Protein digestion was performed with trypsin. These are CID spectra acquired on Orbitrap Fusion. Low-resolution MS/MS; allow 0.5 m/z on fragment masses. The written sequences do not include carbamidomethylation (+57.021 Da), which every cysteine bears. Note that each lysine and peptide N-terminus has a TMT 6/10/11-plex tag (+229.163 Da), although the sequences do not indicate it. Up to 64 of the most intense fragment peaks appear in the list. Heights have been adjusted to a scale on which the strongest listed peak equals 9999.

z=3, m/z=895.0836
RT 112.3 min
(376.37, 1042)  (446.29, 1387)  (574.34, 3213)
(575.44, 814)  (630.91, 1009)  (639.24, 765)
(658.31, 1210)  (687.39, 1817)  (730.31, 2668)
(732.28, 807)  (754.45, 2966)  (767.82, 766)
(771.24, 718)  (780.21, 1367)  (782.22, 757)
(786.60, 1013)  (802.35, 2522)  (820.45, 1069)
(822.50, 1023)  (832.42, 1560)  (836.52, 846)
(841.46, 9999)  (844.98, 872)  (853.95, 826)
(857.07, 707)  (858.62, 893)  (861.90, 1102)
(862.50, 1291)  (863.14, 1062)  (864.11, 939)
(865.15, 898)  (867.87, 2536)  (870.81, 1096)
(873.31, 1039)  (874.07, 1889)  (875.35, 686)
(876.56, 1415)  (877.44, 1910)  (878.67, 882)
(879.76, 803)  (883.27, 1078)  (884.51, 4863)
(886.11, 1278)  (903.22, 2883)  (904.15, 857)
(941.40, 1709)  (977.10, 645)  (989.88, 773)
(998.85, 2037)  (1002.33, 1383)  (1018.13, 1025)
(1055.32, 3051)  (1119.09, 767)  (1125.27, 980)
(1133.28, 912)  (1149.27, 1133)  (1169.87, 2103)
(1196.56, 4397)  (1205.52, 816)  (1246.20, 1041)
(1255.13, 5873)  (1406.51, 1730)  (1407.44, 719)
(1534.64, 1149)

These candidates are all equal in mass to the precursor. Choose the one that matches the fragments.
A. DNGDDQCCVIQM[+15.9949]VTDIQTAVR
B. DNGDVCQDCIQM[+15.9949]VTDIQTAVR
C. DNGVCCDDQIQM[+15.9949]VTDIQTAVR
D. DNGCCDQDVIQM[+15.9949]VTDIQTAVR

B
b and y ions matched in the spectrum: 14 for A, 16 for B, 13 for C and 13 for D.

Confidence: secure
Interpreted peaks:
446.29 → y4
574.34 → y5 +Q
687.39 → y6 +I
802.35 → y7 +D
639.24 → y11++
730.31 → b5
1133.28 → b8 +CQD
1406.51 → b10 +CI
1534.64 → b11 +Q
767.82 → b11++
841.46 → b12++ +M[+15.9949]
941.40 → b14++ +VT
998.85 → b15++ +D
1055.32 → b16++ +I
1205.52 → b19++ +QTA
1255.13 → b20++ +V
873.31 → b6-NH3
832.42 → b12-H2O++
989.88 → b15-H2O++
1196.56 → b19-H2O++
1246.20 → b20-H2O++
1169.87 → b18++ or y20++
1407.44 → b10 13C